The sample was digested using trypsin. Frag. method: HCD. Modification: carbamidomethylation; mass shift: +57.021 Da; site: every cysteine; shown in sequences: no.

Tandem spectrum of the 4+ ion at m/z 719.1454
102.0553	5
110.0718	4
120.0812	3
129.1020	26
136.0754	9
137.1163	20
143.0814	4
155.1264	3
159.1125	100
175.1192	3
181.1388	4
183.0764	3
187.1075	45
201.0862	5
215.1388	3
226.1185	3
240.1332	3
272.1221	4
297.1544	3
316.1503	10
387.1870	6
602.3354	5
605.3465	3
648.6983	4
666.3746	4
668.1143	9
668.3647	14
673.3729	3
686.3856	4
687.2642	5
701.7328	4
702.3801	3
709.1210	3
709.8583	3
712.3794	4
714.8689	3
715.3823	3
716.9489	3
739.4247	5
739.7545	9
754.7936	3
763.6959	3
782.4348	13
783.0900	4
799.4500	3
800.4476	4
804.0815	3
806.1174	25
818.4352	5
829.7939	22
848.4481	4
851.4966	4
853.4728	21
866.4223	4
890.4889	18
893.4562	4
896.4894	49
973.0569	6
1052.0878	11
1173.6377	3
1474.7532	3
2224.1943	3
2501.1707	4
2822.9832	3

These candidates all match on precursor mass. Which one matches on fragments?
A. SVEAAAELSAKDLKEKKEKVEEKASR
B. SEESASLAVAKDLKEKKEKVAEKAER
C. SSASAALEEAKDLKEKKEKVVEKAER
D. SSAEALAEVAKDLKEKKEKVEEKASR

A. b and y ions that find a matching peak: 16 for A, 2 for B, 2 for C and 6 for D.

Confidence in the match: very strong, 99%
Peaks accounted for: 175.12 y1, 818.44 y7, 602.34 y10^2, 851.50 y14^2, 973.06 y16^2, 1052.09 y18^2, 701.73 y18^3, 739.42 y19^3, 782.43 y20^3, 806.12 y21^3, 829.79 y22^3, 853.47 y23^3, 896.49 y24^3, 187.11 b2, 316.15 b3, 387.19 b4, 159.11 a2, 143.08 AA internal, 183.08 EA-H2O internal, 201.09 EA internal, 272.12 EAA internal, 102.06 immonium E, 739.75 y19^3 isotope